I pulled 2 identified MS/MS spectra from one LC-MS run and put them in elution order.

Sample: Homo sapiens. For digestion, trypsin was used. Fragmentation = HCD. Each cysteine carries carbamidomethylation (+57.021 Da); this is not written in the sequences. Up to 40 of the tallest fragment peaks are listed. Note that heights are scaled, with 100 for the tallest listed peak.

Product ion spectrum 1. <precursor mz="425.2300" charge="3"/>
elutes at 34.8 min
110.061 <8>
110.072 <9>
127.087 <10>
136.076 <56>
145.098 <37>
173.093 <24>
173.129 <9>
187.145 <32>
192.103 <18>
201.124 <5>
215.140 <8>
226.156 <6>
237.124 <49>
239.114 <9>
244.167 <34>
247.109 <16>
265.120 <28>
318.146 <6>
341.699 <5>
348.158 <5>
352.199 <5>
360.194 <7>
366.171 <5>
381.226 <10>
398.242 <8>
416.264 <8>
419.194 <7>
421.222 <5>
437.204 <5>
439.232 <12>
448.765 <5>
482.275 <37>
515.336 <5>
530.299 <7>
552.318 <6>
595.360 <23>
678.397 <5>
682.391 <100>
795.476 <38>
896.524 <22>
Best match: [+42.0106]-ATYTISITHPK
Reliability: 0.90
Modified residues: acetylation on the N-terminus; Mass error: -2.5 ppm
Labelled peaks: 682.391 y6, 136.076 imm Y, 237.124 internal-TY-28, 795.476 y7, 482.275 y4, 244.167 y2, 187.145 internal-TI-28, 265.120 internal-TY, 595.360 y5, 896.524 y8, 247.109 internal-TY-18, 439.232 internal-SITH, 381.226 y3, 239.114 internal-TH, 173.129 internal-IS-28, 110.072 imm H, 215.140 internal-TI, 398.242 y7^2+, 530.299 y9^2+, 226.156 y2-18, 448.765 y8^2+, 348.158 internal-TYT-18, 366.171 internal-TYT, 341.699 y6^2+, 352.199 internal-ITH, 201.124 internal-IS

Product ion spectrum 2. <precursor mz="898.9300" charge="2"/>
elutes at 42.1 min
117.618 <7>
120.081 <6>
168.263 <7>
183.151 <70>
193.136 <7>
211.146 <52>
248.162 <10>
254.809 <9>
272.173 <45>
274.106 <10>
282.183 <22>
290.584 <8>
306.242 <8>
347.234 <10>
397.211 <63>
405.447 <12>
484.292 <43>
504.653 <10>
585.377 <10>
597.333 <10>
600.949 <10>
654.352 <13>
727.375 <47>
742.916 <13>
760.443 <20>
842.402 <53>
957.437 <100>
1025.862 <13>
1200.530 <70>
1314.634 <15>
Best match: PIADSLGWN[+0.9840]DAGDHVTK
Reliability: 0.99
Modified residues: deamidation on N9; Mass error: +4.3 ppm
Labelled peaks: 957.437 y9, 1200.530 y11, 183.151 a2, 397.211 b4, 842.402 y8, 211.146 b2, 727.375 y7, 484.292 y4, 282.183 b3, 654.352 b7, 597.333 b6, 347.234 y3, 274.106 internal-ADS, 248.162 y2, 193.136 b2-18